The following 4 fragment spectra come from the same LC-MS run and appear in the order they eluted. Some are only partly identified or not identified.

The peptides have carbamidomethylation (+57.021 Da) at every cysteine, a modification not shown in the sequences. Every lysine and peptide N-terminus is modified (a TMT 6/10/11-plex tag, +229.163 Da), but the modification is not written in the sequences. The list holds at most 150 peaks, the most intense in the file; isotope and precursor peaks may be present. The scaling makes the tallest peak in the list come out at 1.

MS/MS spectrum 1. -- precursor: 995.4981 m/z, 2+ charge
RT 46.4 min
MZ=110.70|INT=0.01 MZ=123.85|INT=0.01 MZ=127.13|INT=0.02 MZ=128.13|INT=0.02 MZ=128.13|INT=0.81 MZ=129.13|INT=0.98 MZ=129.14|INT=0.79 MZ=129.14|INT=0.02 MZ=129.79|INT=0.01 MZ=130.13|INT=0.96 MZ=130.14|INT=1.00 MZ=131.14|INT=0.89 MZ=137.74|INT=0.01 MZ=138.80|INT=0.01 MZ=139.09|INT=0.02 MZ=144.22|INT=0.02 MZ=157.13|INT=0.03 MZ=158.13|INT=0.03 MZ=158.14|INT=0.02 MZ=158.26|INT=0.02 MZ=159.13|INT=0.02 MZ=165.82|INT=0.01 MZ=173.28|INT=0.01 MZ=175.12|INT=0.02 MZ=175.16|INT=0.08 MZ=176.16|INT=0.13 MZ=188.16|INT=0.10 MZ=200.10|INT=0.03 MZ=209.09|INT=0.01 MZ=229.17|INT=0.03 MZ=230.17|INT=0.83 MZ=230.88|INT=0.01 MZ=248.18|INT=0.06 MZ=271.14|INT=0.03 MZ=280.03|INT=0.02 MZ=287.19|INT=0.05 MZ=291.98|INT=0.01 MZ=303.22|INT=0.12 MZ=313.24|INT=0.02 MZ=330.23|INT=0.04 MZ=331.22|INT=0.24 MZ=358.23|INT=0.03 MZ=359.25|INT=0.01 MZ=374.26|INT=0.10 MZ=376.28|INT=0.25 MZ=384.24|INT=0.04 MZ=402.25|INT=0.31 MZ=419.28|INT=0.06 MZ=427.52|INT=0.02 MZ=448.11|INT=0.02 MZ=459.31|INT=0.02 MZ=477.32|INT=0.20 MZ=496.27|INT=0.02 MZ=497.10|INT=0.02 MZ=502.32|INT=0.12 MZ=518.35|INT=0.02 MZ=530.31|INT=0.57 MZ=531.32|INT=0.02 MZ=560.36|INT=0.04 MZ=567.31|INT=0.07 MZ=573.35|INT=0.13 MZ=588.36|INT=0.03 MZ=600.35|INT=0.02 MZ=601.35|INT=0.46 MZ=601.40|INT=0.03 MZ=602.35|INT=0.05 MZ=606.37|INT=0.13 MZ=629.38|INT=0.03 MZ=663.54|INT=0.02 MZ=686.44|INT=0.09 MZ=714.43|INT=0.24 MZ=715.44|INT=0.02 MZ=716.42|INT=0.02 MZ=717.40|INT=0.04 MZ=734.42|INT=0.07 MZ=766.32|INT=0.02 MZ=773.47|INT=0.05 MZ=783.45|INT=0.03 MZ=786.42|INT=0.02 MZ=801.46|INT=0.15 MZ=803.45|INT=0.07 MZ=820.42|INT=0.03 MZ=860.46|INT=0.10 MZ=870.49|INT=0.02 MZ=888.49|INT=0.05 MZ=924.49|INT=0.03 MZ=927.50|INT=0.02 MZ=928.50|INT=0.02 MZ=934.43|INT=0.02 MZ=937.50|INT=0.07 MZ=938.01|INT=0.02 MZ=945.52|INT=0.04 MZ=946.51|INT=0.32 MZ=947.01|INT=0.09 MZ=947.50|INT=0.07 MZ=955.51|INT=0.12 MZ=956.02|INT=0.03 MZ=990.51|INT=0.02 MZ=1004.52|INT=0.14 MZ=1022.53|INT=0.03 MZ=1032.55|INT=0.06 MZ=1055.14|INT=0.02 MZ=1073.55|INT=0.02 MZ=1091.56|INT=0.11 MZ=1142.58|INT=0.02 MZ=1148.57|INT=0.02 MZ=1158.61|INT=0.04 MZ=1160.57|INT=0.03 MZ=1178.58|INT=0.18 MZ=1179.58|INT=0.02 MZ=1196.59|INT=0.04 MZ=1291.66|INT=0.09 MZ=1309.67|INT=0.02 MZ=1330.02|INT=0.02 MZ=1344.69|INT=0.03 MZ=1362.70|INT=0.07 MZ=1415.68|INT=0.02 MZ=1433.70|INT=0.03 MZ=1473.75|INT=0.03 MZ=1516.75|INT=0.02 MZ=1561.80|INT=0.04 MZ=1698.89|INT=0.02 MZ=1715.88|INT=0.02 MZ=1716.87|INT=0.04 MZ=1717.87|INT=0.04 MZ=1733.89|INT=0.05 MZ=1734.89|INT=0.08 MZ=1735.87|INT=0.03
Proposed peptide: TAQALSSGSGS[Phospho]QETK
Certainty: confident
Precursor mass error: -0.3 ppm
Matched intensity: 84%
Bond coverage: 13 of 14
Protein: Serine/threonine-protein kinase OSR1 (OXSR1, O95747)
Precursor neutral mass: 1988.982 Da
Interpreted peaks: y1+ 376.28; y2+ 477.32; y3+ 606.37; y4+ 734.42; b1+ 331.22; b2+ 402.25; b3+ 530.31; b4+ 601.35; b5+ 714.43; b6+ 801.46; b7+ 888.49; b8+ 945.52; b9+ 1032.55; y1-NH3+ 359.25; y2-H2O+ 459.31; y3-H2O+ 588.36; y4-H2O+ 716.42; y4-NH3+ 717.40; y5-H3PO4+ 803.45; y6-H3PO4+ 860.46; y7-H3PO4+ 947.50; y8-H3PO4+ 1004.52; y9-H3PO4+ 1091.56; y10-H3PO4+ 1178.58; y11-H3PO4+ 1291.66; y12-H3PO4+ 1362.70; y14-H3PO4+ 1561.80; b2-H2O+ 384.24; b6-H2O+ 783.45; b7-H2O+ 870.49; b8-H2O+ 927.50; b14-H3PO4+ 1516.75; a1+ 303.22; a2+ 374.26; a3+ 502.32; a4+ 573.35; a5+ 686.44; a6+ 773.47; prec-H3PO4++ 946.51; int. AQ 200.10; int. AQA 271.14; intact tag 230.17; reporter 127.13; reporter 128.13; reporter 128.13; reporter 129.13; reporter 129.14; reporter 129.14; reporter 130.13; reporter 130.14; reporter 131.14; b3+ isotope 531.32; b4+ isotope 602.35; b5+ isotope 715.44; b8-H2O+ isotope 928.50; prec-H3PO4++ isotope 947.01; y10-H3PO4+ isotope 1179.58

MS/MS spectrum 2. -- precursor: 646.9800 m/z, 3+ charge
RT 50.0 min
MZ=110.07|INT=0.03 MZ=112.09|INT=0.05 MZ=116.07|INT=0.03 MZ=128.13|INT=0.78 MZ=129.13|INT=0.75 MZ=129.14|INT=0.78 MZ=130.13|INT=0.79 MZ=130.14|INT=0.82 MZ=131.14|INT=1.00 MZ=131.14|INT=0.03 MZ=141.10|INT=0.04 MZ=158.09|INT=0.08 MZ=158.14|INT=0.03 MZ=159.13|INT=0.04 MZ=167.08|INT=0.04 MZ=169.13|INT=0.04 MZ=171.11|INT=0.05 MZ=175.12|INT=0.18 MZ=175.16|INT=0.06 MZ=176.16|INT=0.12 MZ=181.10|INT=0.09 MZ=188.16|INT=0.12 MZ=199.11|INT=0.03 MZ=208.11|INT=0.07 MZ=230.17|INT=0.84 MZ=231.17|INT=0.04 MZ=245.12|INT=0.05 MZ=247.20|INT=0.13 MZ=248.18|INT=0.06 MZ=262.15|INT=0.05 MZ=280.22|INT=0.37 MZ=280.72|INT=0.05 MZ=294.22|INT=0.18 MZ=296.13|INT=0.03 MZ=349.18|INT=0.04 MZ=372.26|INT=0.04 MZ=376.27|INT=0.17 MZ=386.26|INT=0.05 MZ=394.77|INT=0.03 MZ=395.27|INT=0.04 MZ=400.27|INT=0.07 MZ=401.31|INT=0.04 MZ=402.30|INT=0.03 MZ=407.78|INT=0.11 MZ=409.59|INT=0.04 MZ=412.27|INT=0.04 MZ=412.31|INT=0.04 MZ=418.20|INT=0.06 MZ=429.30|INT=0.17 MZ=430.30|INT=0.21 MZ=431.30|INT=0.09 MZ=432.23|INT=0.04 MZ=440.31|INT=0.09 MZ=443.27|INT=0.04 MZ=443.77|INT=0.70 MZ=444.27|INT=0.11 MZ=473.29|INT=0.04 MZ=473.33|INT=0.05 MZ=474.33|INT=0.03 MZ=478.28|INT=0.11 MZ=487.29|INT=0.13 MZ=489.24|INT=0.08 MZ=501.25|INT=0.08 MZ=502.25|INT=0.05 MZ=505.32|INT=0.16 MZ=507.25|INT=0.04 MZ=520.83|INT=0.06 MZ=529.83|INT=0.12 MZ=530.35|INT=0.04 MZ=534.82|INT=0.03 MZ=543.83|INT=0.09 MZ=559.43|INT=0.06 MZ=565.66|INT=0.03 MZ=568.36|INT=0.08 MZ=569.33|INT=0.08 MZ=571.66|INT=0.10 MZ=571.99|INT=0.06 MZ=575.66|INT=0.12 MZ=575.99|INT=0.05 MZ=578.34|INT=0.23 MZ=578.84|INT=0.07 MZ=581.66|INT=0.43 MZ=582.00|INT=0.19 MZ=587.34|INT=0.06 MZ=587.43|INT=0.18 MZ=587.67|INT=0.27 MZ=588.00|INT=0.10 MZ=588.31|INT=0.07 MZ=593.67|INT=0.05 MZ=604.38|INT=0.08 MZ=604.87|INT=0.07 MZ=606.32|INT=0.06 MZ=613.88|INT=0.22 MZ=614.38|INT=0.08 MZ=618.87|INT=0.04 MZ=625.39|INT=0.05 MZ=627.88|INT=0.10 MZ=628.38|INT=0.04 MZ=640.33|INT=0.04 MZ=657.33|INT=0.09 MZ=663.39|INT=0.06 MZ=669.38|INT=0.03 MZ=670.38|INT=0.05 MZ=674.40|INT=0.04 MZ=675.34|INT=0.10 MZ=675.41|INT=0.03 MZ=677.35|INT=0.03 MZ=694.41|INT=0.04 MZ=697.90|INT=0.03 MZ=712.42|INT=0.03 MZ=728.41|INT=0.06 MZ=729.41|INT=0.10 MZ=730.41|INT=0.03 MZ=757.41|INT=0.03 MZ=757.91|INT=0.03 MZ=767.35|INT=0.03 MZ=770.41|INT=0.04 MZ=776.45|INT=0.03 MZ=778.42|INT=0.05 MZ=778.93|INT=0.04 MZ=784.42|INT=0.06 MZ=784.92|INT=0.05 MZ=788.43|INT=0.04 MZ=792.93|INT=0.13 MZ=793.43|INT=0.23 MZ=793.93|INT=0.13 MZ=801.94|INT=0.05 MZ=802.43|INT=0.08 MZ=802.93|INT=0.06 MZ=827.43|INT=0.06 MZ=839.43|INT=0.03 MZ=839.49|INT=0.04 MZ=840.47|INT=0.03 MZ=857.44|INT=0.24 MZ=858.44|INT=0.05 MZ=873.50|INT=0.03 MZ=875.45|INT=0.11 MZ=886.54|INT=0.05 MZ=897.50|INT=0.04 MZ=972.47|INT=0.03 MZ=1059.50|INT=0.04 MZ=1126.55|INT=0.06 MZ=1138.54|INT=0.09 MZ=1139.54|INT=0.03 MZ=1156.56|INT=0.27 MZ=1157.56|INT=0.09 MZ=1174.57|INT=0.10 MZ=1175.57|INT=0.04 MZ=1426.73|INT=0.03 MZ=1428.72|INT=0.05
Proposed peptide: KPSDS[Phospho]LSVAS[Phospho]SSR
Certainty: probable
Runners-up: KPSDS[Phospho]LSVASS[Phospho]SR [unlikely]
Positional isomers that this scan does not fully resolve.
Precursor mass error: -4.4 ppm
Matched intensity: 49%
Bond coverage: 6 of 12
Protein: Protein FAM83B (FAM83B, Q5T0W9)
Precursor neutral mass: 1937.918 Da
Interpreted peaks (first sequence): y1+ 175.12; y2+ 262.15; y3+ 349.18; b1+ 587.43; b1++ 294.22; b3++ 386.26; b4+ 886.54; b4++ 443.77; y1-NH3+ 158.09; y2-NH3+ 245.12; y4-H3PO4+ 418.20; y5-H3PO4+ 489.24; y6-H3PO4+ 588.31; y7-H3PO4+ 675.34; y8-H3PO4+ 788.43; b5-H3PO4++ 478.28; b6-H3PO4++ 534.82; b7-H3PO4++ 578.34; b8-H3PO4++ 627.88; b9-H3PO4++ 663.39; a1+ 559.43; imm. R-NH3 112.09; intact tag 230.17; reporter 128.13; reporter 129.13; reporter 129.14; reporter 130.13; reporter 130.14; reporter 131.14; reporter 131.14; intact tag isotope 231.17; b4++ isotope 444.27; b7-H3PO4++ isotope 578.84; b8-H3PO4++ isotope 628.38

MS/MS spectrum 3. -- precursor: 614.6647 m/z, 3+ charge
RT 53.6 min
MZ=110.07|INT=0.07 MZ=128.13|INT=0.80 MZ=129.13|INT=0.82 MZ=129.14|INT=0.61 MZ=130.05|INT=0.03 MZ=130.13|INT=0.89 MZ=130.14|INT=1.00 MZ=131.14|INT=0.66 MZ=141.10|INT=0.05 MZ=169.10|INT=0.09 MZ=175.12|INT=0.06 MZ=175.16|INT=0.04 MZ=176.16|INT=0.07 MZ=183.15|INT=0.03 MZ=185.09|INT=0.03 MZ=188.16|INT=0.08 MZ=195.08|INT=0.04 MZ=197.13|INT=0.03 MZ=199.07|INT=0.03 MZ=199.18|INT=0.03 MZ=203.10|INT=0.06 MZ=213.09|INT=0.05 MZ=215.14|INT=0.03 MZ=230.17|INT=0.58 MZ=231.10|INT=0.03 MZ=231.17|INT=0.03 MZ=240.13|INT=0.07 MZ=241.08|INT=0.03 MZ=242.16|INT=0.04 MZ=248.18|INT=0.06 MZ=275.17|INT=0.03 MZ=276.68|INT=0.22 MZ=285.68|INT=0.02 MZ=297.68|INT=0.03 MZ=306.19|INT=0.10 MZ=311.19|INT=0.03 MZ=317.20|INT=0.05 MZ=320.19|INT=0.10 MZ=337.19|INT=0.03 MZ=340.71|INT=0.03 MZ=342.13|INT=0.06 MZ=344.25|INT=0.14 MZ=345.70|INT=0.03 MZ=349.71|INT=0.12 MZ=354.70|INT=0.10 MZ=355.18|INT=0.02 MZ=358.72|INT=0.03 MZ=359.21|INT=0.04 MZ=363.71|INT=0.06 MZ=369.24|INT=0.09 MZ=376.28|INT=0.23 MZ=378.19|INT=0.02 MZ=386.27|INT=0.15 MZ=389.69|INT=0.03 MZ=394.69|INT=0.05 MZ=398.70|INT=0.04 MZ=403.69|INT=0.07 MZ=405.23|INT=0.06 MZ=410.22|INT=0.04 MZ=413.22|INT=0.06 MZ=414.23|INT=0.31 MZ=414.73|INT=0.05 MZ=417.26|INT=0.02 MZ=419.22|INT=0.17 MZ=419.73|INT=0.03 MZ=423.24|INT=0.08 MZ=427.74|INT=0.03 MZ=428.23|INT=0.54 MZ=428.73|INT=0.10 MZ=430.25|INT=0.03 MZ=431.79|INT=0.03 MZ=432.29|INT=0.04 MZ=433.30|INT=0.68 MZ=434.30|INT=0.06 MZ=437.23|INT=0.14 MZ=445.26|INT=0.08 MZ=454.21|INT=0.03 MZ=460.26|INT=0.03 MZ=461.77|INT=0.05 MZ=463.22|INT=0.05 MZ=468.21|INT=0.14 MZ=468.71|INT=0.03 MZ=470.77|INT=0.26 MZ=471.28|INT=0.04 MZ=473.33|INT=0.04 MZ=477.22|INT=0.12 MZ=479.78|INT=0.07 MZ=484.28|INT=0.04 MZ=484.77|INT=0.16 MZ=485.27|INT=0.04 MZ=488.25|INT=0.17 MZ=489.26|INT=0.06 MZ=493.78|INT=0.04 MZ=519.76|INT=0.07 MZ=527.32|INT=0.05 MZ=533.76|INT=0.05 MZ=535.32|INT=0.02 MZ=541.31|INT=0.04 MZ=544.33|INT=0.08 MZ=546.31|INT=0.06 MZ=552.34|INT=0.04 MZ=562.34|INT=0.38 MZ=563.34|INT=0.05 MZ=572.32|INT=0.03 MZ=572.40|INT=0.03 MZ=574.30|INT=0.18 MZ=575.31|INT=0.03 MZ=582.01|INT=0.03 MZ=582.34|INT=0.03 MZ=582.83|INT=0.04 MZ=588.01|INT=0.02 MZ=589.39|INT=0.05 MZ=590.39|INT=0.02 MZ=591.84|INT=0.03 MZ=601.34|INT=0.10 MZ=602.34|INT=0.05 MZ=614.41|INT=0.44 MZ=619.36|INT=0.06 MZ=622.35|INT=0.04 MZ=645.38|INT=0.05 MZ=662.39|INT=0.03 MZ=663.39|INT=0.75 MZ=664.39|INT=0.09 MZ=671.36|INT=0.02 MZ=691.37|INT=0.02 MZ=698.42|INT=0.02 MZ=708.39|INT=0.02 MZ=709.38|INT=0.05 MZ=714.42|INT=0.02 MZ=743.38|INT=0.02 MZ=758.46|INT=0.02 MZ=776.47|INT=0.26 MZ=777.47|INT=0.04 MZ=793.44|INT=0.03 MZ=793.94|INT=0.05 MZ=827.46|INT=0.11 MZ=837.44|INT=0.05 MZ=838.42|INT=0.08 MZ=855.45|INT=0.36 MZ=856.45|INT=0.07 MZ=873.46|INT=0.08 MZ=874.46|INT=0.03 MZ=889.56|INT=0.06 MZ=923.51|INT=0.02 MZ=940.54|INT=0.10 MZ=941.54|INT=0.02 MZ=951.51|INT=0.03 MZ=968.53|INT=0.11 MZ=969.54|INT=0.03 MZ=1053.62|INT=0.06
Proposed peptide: RPS[Phospho]SSEIITEGK
Certainty: probable
Runners-up: RPSS[Phospho]SEIITEGK [unlikely]
Positional isomers that this scan does not fully resolve.
Precursor mass error: +1.2 ppm
Matched intensity: 64%
Bond coverage: 8 of 11
Protein: Sentrin-specific protease 7 (SENP7, Q9BQF6)
Precursor neutral mass: 1840.972 Da
Interpreted peaks (first sequence): y1+ 376.28; y2+ 433.30; y3+ 562.34; y4+ 663.39; y5+ 776.47; y6+ 889.56; b1+ 386.27; b2++ 242.16; b6++ 477.22; b7++ 533.76; y3-H2O+ 544.33; y4-H2O+ 645.38; y5-H2O+ 758.46; b3-H3PO4+ 552.34; b3-H3PO4++ 276.68; b4-H3PO4++ 320.19; b5-H3PO4++ 363.71; b5-H2O++ 403.69; b6-H3PO4+ 855.45; b6-H3PO4++ 428.23; b6-H2O++ 468.21; b7-H3PO4+ 968.53; b7-H3PO4++ 484.77; b8-H3PO4++ 541.31; b9-H3PO4++ 591.84; prec-H3PO4+++ 582.01; int. IT-H2O 197.13; int. TE-CO 203.10; int. TE-H2O 213.09; int. IT 215.14; int. TE 231.10; intact tag 230.17; reporter 128.13; reporter 129.13; reporter 129.14; reporter 130.13; reporter 130.14; reporter 131.14; intact tag isotope 231.17; b6-H3PO4++ isotope 428.73; y2+ isotope 434.30; b6-H2O++ isotope 468.71; b7-H3PO4++ isotope 485.27; y3+ isotope 563.34; prec-H3PO4+++ isotope 582.34; y4+ isotope 664.39; y5+ isotope 777.47; b6-H3PO4+ isotope 856.45; b7-H3PO4+ isotope 969.54

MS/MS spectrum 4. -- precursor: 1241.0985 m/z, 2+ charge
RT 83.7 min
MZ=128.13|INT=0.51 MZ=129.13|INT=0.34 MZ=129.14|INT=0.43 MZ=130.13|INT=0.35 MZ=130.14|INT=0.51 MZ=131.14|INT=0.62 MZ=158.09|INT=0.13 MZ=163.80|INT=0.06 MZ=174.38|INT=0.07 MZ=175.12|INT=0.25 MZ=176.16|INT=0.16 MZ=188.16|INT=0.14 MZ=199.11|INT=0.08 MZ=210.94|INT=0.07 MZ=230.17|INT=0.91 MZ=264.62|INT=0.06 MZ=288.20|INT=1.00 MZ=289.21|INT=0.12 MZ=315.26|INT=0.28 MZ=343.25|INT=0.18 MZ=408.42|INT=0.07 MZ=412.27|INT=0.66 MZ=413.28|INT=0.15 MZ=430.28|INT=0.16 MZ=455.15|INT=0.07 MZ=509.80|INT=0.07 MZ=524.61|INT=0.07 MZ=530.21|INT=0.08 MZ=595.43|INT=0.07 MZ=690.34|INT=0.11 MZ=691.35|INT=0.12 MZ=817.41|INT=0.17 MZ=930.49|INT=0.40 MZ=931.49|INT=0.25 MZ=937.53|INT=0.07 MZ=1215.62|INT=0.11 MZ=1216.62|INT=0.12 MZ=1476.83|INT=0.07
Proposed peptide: LS[Phospho]PTPSMQDGLDLPSETDLR
Certainty: possible
Runners-up: LSPT[Phospho]PSMQDGLDLPSETDLR [unlikely]; LSPTPS[Phospho]MQDGLDLPSETDLR [unlikely]
Positional isomers that this scan does not fully resolve.
Protein: Cyclin-L1 (CCNL1, Q9UK58)
Precursor neutral mass: 2480.182 Da
Interpreted peaks (first sequence): y1+ 175.12; y2+ 288.20; y7+ 817.41; y8+ 930.49; y11+ 1215.62; b1+ 343.25; y1-NH3+ 158.09; b2-H3PO4+ 412.27; b4-H2O+ 690.34; a1+ 315.26; int. PT 199.11; int. PSETD 530.21; intact tag 230.17; reporter 128.13; reporter 129.13; reporter 129.14; reporter 130.13; reporter 130.14; reporter 131.14; y2+ isotope 289.21; b2-H3PO4+ isotope 413.28; y8+ isotope 931.49; y11+ isotope 1216.62

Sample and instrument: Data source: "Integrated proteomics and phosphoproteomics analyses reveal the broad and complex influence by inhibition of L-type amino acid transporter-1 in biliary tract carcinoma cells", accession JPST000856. Species of origin: Homo sapiens. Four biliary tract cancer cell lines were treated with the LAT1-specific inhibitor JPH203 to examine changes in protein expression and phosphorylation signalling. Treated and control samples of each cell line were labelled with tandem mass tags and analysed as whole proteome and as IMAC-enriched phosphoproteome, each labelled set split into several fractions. Proteins were proteolysed with trypsin. Instrument for these spectra: Q Exactive.